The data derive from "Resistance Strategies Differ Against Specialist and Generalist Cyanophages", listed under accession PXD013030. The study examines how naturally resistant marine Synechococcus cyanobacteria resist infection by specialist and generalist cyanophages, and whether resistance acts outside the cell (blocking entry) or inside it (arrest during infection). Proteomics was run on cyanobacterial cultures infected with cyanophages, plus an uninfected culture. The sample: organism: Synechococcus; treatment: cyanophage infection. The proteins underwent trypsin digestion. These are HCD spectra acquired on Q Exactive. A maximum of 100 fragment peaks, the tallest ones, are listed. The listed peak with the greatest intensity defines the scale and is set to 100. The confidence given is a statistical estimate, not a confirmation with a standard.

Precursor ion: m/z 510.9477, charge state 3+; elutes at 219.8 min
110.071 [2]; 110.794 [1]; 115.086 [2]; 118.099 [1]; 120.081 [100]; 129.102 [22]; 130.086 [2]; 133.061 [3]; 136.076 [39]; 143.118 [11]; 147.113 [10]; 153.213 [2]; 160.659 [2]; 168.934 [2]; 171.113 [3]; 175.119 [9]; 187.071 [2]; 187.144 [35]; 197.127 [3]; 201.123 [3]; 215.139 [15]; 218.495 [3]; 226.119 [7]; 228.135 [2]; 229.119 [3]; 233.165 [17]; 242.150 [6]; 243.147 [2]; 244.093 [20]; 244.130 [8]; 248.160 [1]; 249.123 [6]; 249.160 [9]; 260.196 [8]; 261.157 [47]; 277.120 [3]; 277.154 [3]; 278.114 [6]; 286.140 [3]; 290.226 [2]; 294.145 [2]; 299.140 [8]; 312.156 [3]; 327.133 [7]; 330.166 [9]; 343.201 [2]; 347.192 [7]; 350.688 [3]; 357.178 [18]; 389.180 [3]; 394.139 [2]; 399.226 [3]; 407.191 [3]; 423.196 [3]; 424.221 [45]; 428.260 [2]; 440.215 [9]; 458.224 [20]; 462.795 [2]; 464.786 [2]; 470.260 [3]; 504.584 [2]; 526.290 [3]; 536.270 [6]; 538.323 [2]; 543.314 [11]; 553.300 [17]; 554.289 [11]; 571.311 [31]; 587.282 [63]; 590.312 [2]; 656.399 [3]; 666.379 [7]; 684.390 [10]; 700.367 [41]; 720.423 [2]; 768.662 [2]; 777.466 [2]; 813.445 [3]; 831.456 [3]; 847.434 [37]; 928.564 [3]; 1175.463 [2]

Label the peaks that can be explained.
120.081 (F immonium); 129.102 (y1-H2O); 130.086 (y1-NH3); 136.076 (Y immonium); 147.113 (y1); 187.144 (a2); 197.127 (b2-H2O); 201.123 (internal LD-CO); 215.139 (b2); 229.119 (internal LD); 242.150 (internal QL); 243.147 (y2-H2O); 244.093 (internal DQ); 244.130 (y2-NH3); 249.160 (internal LY-CO); 261.157 (y2); 277.154 (internal LY); 278.114 (internal YN); 294.145 (y4 2+); 299.140 (internal YY-CO); 312.156 (b3-H2O); 327.133 (internal YY); 330.166 (b3); 350.688 (y5 2+); 357.178 (internal LDQ); 407.191 (y3-NH3); 424.221 (y3); 440.215 (b4-H2O); 458.224 (b4); 470.260 (internal LDQL); 543.314 (a5); 553.300 (b5-H2O); 571.311 (b5); 587.282 (y4); 656.399 (a6); 666.379 (b6-H2O); 684.390 (b6); 700.367 (y5); 813.445 (b7-H2O); 831.456 (b7); 847.434 (y6)

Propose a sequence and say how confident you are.
1. TLDQLLFLYYNK (prob. 0.99)

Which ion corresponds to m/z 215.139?
m/z 215.139, ion b2, the first 2 residues (TL), charge 1+.

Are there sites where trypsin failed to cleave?
No site was missed.

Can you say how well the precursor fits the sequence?
The calculated value is m/z 510.9449, and the resulting error is +5.4 ppm.

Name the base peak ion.
m/z 120.081 represents F immonium, namely the immonium ion of phenylalanine.